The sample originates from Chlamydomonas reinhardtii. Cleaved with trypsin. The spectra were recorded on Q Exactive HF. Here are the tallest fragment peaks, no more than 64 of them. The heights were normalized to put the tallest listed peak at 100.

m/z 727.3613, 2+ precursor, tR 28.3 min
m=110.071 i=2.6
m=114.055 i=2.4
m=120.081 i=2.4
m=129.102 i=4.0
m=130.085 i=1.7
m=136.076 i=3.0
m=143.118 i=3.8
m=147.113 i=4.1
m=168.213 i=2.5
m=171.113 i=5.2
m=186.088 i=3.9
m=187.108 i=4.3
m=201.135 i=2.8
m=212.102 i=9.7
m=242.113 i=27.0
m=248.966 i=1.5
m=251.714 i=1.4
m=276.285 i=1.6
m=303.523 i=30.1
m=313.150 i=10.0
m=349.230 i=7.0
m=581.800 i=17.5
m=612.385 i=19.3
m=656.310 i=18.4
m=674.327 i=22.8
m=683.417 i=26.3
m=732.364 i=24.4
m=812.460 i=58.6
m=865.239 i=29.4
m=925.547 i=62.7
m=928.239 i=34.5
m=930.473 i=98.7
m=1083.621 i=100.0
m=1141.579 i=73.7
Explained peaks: 147.113 -> y1; 930.473 -> y8; 1141.579 -> y10; 114.055 -> b1; 242.113 -> b2; 313.150 -> b3; 129.102 -> y1-H2O; 130.085 -> y1-NH3
Rank 1: [Acetyl]-AQAPNPTVDELEK - almost certain, 99%
Chemical formula: C62H100N16O24
Matched intensity: 31%
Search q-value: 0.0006
Source protein: Small nuclear ribonucleoprotein Sm D2 (CHLRE_10g453450v5, A8I074)
Observed mass: 1452.708 Da
Probably mixed in: AVAQGTLEAGAPVLR, 2+, precursor 726.91. Ions: 171.113 -> b2; 612.385 -> y6; 683.417 -> y7; 812.460 -> y8; 925.547 -> y9; 1083.621 -> y11